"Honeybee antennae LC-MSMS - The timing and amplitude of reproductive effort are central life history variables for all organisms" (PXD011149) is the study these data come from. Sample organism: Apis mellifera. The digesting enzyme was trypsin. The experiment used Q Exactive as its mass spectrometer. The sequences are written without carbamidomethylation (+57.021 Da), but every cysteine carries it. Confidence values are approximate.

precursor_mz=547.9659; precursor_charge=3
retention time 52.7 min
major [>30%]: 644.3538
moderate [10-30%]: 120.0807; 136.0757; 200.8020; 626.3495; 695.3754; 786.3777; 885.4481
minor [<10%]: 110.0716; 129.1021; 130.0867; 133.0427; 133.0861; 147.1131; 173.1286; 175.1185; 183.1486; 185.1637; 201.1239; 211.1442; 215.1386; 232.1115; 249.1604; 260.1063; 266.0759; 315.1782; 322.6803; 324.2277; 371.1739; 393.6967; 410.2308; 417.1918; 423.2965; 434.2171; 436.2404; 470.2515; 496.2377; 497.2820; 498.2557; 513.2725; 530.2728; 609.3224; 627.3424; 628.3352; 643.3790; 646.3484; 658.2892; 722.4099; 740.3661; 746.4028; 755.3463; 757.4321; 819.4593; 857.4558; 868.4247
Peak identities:
133.0427  imm C(cam)
175.1185  y1
183.1486  IP-CO internal
211.1442  IP internal
232.1115  CV-CO internal
260.1063  CV internal
322.6803  y5++
324.2277  IPI internal
371.1739  PIC internal
393.6967  b7++
417.1918  y3-NH3
423.2965  VIPI internal
434.2171  y3
496.2377  b5-NH3
498.2557  PETGL internal
530.2728  y4-NH3
609.3224  b6-NH3
626.3495  b6
644.3538  y5
658.2892  PETGLC internal
757.4321  y6
786.3777  b7
857.4558  a8
868.4247  b8-NH3
885.4481  b8
Candidate: KPETGLCVIPICVR
Estimated confidence: confident
PTMs: only the fixed ones | Theoretical neutral mass: 1640.8742 Da | Error: +1.0 ppm | Protein: Fibrillin-2 (LOC100577456, A0A7M7MRJ5) | Organism: Apis mellifera | Stretches of unproven order: K1-L6, P10-I11, C12-V13